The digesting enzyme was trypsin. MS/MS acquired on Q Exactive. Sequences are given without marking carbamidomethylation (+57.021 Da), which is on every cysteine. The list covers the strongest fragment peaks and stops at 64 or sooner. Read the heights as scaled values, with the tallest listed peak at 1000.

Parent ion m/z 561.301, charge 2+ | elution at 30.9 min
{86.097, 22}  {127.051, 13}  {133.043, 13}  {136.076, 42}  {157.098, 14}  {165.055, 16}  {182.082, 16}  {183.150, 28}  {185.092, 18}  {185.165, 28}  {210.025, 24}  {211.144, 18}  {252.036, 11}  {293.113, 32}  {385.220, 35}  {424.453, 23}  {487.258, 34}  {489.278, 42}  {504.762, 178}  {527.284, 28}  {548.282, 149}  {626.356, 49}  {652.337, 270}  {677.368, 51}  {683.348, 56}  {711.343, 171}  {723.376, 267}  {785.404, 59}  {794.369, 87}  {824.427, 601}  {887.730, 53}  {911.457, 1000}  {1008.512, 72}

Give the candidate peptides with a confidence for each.
LPSTAYSNLR
Probability: 0.99

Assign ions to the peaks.
489.278 [y_4], 652.337 [y_5], 723.376 [y_6], 824.427 [y_7], 911.457 [y_8], 1008.512 [y_9], 504.762 [y_9^2+], 211.144 [b_2], 385.220 [y_3-NH3], 183.150 [a_2], 157.098 [internal PS-CO], 185.092 [internal PS], 86.097 [imm. L/I], 136.076 [imm. Y]